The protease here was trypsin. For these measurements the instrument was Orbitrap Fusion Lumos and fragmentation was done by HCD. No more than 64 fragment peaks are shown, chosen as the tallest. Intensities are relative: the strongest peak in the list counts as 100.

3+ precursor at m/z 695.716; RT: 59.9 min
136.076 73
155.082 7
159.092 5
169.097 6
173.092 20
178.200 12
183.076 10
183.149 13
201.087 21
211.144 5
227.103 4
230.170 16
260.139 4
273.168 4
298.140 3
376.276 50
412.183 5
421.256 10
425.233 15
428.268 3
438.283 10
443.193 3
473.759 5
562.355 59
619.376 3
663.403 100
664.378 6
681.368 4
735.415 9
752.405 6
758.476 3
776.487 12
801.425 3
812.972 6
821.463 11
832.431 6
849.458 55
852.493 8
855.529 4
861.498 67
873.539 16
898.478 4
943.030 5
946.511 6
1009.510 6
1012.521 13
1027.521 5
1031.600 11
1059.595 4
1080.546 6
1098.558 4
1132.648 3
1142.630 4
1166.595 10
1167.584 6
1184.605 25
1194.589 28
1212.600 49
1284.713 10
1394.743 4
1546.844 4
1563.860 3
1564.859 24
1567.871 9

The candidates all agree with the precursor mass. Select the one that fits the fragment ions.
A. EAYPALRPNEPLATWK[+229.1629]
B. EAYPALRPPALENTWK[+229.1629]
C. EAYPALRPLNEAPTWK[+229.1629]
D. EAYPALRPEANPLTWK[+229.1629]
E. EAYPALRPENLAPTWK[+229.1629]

Which one? D, EAYPALRPEANPLTWK[+229.1629]. The b and y ion matches total 11 for A, 10 for B, 10 for C, 15 for D and 11 for E.

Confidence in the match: 99%
Peak annotations: 376.28 is y1, 562.36 is y2, 663.40 is y3, 776.49 is y4, 873.54 is y5, 1284.71 is y9, 812.97 is y12²⁺, 861.50 is y13²⁺, 943.03 is y14²⁺, 201.09 is b2, 801.43 is b7, 898.48 is b8, 1027.52 is b9, 1098.56 is b10, 1212.60 is b11, 273.17 is y2-NH3²⁺, 758.48 is y4-H2O, 855.53 is y5-H2O, 428.27 is y5-H2O²⁺, 852.49 is y13-H2O²⁺, 183.08 is b2-H2O, 443.19 is b4-H2O, 1009.51 is b9-H2O, 1080.55 is b10-H2O, 1194.59 is b11-H2O, 173.09 is a2, 1184.61 is a11, 169.10 is int PA, 183.15 is int PL-CO, 211.14 is int PL, 227.10 is int PE, 298.14 is int PEA, 412.18 is int PEAN, 438.28 is int PALR, 664.38 is int PALRPE, 136.08 is Imm-Y, 159.09 is Imm-W, 230.17 is cleaved tag